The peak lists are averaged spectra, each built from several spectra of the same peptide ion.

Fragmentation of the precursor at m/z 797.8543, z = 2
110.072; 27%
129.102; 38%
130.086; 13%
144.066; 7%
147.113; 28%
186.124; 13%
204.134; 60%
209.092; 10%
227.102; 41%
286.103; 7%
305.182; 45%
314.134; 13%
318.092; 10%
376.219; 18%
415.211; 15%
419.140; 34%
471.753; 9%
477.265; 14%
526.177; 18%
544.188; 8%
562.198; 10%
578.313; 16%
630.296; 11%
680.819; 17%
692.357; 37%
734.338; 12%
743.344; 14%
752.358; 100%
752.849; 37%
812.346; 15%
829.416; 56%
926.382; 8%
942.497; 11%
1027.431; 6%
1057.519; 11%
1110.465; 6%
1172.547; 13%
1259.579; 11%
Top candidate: M(ox)STSDDIHNTTATGK
Reliability: 99%
Modified residues: oxidation on M1
Bonds covered: 13 of 14
Protein's organism: Escherichia coli
Peak identities:
110.072; 27% Imm-H
129.102; 38% y1-H2O
130.086; 13% y1-NH3
144.066; 7% ?
147.113; 28% y1
186.124; 13% y2-H2O
204.134; 60% y2
209.092; 10% ?
227.102; 41% ?
286.103; 7% ?
305.182; 45% y3
314.134; 13% ?
318.092; 10% int(SDD)
376.219; 18% y4
415.211; 15% y8++
419.140; 34% int(TSDD)
471.753; 9% y9++
477.265; 14% y5
526.177; 18% ?
544.188; 8% ?
562.198; 10% ?
578.313; 16% y6
630.296; 11% y12++
680.819; 17% y13++
692.357; 37% y7
734.338; 12% ?
743.344; 14% ?
752.358; 100% ?
752.849; 37% ?
812.346; 15% ?
829.416; 56% y8
926.382; 8% ?
942.497; 11% y9
1027.431; 6% ?
1057.519; 11% y10
1110.465; 6% ?
1172.547; 13% y11
1259.579; 11% y12

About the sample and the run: organism=Escherichia coli. Frag. method: HCD.